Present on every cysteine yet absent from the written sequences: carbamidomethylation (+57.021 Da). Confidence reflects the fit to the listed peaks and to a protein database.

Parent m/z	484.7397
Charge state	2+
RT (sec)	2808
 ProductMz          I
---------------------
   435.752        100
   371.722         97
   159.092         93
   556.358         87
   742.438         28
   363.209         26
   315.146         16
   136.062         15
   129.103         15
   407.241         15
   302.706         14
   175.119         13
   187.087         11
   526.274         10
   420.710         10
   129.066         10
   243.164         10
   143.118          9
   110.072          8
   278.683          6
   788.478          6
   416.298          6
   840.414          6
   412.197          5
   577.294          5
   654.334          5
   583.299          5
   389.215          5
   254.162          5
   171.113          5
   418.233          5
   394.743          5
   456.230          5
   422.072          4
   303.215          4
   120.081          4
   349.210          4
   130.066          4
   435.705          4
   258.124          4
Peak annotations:
m/z 175.119: y1 +R
m/z 303.215: y2 +K
m/z 416.298: y3 +L
m/z 583.299: y4 +S[Phospho]
m/z 654.334: y5 +A
m/z 840.414: y6 +W
m/z 420.710: y6^2
m/z 456.230: y7^2 +A
m/z 129.066: b2 +GA
m/z 315.146: b3 +W
m/z 243.164: y4-H3PO4^2
m/z 556.358: y5-H3PO4
m/z 278.683: y5-H3PO4^2
m/z 742.438: y6-H3PO4
m/z 371.722: y6-H3PO4^2
m/z 412.197: y6-NH3^2
m/z 407.241: y7-H3PO4^2
m/z 435.752: precursor-H3PO4^2
m/z 258.124: int AW
m/z 159.092: imm W
Shortlist:
  GAWAS[Phospho]LKR 99%
Mods: phosphorylation on S5
Chemical formula: C40H66N13O13P
Theoretical neutral mass: 967.4641 Da
Error: +0.8 ppm
Explained intensity: 76%
Observed mass: 967.465 Da

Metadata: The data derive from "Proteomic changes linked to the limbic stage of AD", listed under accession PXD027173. Species sampled: Homo sapiens. Proteins were proteolysed with trypsin. Measured on Q Exactive HF (HCD).